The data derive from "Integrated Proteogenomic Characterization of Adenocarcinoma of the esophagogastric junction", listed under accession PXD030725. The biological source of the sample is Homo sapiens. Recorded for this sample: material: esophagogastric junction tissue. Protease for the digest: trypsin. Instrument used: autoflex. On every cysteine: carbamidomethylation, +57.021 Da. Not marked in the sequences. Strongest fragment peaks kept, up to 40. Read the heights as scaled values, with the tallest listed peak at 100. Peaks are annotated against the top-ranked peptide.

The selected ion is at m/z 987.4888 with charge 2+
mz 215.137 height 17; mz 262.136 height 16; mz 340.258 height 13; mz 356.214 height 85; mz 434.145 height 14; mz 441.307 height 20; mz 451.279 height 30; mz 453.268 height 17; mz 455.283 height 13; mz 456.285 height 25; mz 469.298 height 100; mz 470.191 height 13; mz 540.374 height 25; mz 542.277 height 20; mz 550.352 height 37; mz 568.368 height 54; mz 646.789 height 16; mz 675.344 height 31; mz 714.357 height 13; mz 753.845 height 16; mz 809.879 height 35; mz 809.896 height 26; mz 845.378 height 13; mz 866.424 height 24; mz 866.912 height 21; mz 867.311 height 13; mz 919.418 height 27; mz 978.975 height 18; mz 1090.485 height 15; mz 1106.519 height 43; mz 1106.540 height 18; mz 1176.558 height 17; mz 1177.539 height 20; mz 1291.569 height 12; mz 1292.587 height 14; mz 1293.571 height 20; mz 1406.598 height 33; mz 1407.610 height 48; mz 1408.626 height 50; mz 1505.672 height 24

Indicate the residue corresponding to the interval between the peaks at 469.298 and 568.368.
The gap equals 99.070 and corresponds to valine (V), which has a residue mass of 99.068.

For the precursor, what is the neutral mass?
Result 1972.963 Da; calc: (m/z − 1.00728) × 2.

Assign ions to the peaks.
262.136 [y2 +DK] | 675.344 [y5 +YLH] | 919.418 [y7 +DE] | 1176.558 [y10 +ASV] | 1291.569 [y11 +D] | 1406.598 [y12 +D] | 1505.672 [y13 +V] | 809.879 [y14 2+ +L] | 866.424 [y15 2+ +I] | 356.214 [b3 +EII] | 469.298 [b4 +L] | 568.368 [b5 +V] | 550.352 [b5-H2O] | 215.137 [a2] | 441.307 [a4] | 540.374 [a5] | 978.975 [prec-NH3 2+] | 340.258 [IIL internal] | 1407.610 [y12 13C]

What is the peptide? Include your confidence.
EIILVDDASVDEYLHDK
ID confidence: confident

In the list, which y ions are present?
y2, y5, y7, y10, y11, y12, y13, y14 and y15.

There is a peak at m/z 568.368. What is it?
m/z 568.368 = b5; the first 5 residues (EIILV), charge 1+.